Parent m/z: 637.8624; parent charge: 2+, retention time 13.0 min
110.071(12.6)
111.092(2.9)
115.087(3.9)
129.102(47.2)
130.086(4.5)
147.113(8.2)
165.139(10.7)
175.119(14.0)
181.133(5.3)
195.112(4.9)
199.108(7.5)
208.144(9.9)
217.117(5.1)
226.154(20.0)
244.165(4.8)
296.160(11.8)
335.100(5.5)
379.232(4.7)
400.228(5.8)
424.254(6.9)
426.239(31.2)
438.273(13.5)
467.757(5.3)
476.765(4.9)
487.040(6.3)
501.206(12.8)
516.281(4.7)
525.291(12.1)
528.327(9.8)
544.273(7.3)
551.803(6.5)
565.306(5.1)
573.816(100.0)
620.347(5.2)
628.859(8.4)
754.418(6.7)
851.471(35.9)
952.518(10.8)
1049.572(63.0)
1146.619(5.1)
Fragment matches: 175.12 y1; 400.23 y3; 528.33 y4; 754.42 y6; 851.47 y7; 426.24 y7²⁺; 952.52 y8; 476.77 y8²⁺; 1049.57 y9; 525.29 y9²⁺; 1146.62 y10; 573.82 y10²⁺; 226.15 b2; 424.25 b4; 467.76 y8-H2O²⁺; 516.28 y9-H2O²⁺; 565.31 y10-NH3²⁺; 208.14 b2-H2O; 628.86 precursor-H2O²⁺; 195.11 PP internal; 199.11 PT internal; 296.16 PPT internal
Peptide: KPPTPPEKPQR (confidence 99%)
Chemical formula: C57H95N17O16
Theoretical neutral mass: 1273.7143 Da
Mass error: -3.2 ppm
Share of listed intensity explained: 70%
Protein match: Unconventional myosin-XVB (MYO15B, Q96JP2)
Residues the ladder does not order: P6-E7, P9-Q10

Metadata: The sample was obtained from Homo sapiens. The peptide ions were fragmented by HCD.